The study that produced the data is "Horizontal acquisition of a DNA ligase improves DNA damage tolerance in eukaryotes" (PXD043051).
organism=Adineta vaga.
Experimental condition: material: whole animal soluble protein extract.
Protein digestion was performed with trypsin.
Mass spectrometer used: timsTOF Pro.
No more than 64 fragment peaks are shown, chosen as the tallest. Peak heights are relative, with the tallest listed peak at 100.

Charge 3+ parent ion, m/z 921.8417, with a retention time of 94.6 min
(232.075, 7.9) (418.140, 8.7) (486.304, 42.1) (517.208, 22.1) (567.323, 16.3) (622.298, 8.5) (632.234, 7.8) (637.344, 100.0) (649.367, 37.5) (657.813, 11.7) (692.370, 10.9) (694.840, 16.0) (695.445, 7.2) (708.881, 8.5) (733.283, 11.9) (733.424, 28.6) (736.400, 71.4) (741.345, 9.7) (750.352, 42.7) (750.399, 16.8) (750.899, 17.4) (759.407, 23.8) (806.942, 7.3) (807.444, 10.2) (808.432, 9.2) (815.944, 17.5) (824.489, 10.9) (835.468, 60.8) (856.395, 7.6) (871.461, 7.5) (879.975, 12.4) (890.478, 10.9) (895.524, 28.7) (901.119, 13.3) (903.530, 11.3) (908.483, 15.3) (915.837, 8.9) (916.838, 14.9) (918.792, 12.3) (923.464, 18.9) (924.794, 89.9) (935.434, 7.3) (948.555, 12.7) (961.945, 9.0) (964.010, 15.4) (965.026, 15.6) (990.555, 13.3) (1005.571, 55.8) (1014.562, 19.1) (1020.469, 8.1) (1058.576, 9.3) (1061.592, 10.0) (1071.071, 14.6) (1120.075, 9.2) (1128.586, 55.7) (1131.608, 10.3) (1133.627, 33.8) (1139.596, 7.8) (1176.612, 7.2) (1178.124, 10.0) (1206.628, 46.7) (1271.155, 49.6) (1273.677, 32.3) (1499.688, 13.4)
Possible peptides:
  KPSGLVLEAPFYNTLQGLVSYPLTR	firm, 99%
PTMs: none
Precursor error: +0.9 ppm
Explained intensity: 41%
Backbone bonds with an ion: 12 of 24
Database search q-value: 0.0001
Neutral mass: 2762.503 Da
Fragment assignments:
y4	486.304
y5	649.367
y6	736.400
y7	835.468
y8	948.555
y9	1005.571
y10	1133.627
y10(2+)	567.323
b7	695.445
b8	824.489
b9	895.524
b13(2+)	708.881
b14(2+)	759.407
b15(2+)	815.944
b16(2+)	879.975
b17(2+)	908.483
b18(2+)	965.026
b19(2+)	1014.562
b14-H2O(2+)	750.399
b15-H2O(2+)	806.942
b16-NH3(2+)	871.461
parent-H2O(3+)	915.837
b14-H2O(2+) isotope	750.899
b15-H2O(2+) isotope	807.444